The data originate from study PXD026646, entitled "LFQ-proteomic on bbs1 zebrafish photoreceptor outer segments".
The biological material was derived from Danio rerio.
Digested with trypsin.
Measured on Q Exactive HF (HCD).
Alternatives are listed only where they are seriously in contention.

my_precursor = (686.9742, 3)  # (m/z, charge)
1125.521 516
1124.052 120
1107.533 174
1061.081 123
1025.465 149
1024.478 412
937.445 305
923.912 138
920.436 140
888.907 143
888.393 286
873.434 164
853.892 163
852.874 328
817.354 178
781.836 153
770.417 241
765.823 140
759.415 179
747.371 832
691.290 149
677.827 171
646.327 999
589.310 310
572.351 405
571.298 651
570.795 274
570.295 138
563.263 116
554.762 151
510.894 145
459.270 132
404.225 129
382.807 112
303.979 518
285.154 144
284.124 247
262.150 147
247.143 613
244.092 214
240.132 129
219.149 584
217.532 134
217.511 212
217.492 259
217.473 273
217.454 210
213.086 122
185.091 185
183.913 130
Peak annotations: y12^2 at 781.836; y13^2 at 817.354; y14^2 at 852.874; y15^2 at 888.393; y16^2 at 923.912; b2 at 213.086; b3 at 284.124; a2 at 185.091
Ranked matches: {"DPAAAAGMTREEYEEYQK": 0.90}
PTMs: none | Intensity explained: 13% | Bonds covered: 5 of 17 | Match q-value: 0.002 | From protein: Complexin-4a (cplx4a, Q08BK6) | Species: Danio rerio | Observed mass: 2057.901 Da | Residues the ladder does not order: D1-P2, G7-K18